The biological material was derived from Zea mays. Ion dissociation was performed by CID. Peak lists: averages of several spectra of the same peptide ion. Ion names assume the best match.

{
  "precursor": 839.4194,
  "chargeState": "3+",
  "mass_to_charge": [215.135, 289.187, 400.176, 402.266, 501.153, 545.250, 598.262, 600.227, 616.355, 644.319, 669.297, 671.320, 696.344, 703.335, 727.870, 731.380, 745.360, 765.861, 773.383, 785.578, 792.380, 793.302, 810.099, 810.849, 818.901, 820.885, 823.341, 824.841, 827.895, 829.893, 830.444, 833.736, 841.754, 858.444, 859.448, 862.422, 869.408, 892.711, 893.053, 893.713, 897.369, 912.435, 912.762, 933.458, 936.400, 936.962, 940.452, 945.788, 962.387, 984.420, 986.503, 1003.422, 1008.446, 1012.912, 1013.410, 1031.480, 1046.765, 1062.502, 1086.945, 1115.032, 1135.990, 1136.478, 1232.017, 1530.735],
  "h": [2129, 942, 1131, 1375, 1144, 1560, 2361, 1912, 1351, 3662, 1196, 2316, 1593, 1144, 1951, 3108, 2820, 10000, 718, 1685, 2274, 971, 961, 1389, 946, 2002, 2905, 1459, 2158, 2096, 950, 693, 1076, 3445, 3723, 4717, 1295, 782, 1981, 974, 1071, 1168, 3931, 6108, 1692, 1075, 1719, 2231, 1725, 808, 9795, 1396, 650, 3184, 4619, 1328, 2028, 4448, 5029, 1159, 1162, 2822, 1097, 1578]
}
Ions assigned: 215.135 [internal TI], 289.187 [y3], 402.266 [y4], 545.250 [b5], 598.262 [internal PEELE], 616.355 [y6], 644.319 [b6], 669.297 [internal PEELEA], 671.320 [b12²⁺], 727.870 [b13²⁺], 731.380 [y7], 745.360 [b7], 765.861 [y14²⁺], 792.380 [b14²⁺], 818.901 [b15-H2O²⁺], 820.885 [y15-H2O²⁺], 827.895 [b15²⁺], 829.893 [y15²⁺], 830.444 [a8], 833.736 [p-NH3³⁺], 858.444 [b8], 859.448 [b8 13C], 862.422 [y8], 933.458 [y9], 936.962 [y17²⁺], 986.503 [b9], 1008.446 [b18²⁺], 1062.502 [y10], 1530.735 [y14]
Top candidate: SDKVDVTIQPEELEAMDDVLAAK
Match probability: 0.99
Modified residues: none; Elemental formula: C107H178N26O41S; Calculated mass: 2515.2364 Da; Bonds covered: 14 of 22; Order not shown by the fragments: S1-D5, P10-E12, A21-K23